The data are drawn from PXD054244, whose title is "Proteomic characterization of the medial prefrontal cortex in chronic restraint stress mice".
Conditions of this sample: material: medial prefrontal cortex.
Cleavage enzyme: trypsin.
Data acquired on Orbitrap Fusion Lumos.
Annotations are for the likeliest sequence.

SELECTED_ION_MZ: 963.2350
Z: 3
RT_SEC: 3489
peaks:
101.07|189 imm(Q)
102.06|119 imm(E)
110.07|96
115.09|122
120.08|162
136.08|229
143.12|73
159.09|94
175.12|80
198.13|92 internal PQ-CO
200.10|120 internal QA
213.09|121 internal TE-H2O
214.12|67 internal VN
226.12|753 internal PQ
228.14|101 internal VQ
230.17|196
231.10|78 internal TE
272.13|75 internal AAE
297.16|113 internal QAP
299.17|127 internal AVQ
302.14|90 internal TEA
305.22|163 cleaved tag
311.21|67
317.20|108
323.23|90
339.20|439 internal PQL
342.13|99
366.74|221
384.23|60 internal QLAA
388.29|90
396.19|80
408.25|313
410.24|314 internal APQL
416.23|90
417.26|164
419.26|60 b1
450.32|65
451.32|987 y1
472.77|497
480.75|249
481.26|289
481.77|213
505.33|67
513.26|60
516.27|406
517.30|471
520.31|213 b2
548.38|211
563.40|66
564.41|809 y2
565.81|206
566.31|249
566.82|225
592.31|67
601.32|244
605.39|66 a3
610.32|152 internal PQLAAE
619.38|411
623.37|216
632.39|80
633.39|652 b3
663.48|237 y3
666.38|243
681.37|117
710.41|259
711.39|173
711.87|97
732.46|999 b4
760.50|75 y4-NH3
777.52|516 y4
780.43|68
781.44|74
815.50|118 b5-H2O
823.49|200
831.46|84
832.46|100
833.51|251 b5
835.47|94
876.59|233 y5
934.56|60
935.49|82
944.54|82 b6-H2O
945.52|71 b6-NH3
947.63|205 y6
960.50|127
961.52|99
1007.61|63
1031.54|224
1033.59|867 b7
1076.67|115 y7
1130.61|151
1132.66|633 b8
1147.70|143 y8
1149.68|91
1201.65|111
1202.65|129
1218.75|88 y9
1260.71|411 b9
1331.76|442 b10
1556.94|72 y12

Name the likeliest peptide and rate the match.
[TMTpro]-NTLVTEAVQAPQLAAEAVNVIK[TMTpro]
How sure: 99%

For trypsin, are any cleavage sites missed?
The peptide contains none.

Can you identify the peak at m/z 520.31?
At m/z 520.31 the ion is b2, which denotes the first 2 residues (NT), charge 1+.